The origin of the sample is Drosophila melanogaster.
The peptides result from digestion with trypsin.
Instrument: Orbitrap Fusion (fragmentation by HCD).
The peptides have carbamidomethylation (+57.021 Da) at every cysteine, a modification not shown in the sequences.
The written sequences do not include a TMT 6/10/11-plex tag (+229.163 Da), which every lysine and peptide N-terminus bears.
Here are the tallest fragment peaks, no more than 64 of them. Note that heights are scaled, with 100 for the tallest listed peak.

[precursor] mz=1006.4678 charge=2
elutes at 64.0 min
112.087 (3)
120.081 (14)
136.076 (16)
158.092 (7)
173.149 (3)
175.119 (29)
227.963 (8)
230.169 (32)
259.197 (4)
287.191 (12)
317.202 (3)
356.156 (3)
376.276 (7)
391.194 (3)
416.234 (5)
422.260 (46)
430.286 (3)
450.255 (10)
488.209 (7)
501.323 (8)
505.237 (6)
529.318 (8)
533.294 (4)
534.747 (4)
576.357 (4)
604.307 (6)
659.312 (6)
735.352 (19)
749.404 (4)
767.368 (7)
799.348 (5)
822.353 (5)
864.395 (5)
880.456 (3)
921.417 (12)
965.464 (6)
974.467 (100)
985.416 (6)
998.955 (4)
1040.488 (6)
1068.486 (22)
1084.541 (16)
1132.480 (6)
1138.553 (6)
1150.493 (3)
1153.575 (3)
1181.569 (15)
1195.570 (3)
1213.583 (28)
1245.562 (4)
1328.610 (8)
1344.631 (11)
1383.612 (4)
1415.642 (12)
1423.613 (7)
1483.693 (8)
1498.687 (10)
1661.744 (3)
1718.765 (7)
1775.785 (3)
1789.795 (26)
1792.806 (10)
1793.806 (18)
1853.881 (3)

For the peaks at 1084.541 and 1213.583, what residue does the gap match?
The spacing of 129.042 matches glutamate (E), whose residue mass is 129.043.

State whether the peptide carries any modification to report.
Yes. Present: oxidation on M3.

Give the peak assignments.
175.12 [y(1)], 391.19 [y(3)], 505.24 [y(4)], 604.31 [y(5)], 767.37 [y(6)], 880.46 [y(7)], 1084.54 [y(9)], 1213.58 [y(10)], 1328.61 [y(11)], 1415.64 [y(12)], 287.19 [b(1)], 450.26 [b(2)], 799.35 [b(5)], 985.42 [b(7)], 1132.48 [b(8)], 1245.56 [b(9)], 158.09 [y(1)-NH3], 488.21 [y(4)-NH3], 1195.57 [y(10)-H2O], 1498.69 [y(13)-CH4SO], 1661.74 [y(14)-CH4SO], 533.29 [b(3)-CH4SO], 735.35 [b(5)-CH4SO], 864.40 [b(6)-CH4SO], 921.42 [b(7)-CH4SO], 1068.49 [b(8)-CH4SO], 1181.57 [b(9)-CH4SO], 1344.63 [b(10)-CH4SO], 259.20 [a(1)], 422.26 [a(2)], 974.47 [parent-CH4SO++], 112.09 [imm. R-NH3], 120.08 [imm. F], 136.08 [imm. Y], 230.17 [cleaved tag]

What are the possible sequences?
GYM(ox)SDEGFLYVNSER
Certainty: 0.99

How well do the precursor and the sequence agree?
The theoretical m/z is 1006.4671, which gives an error of +0.7 ppm.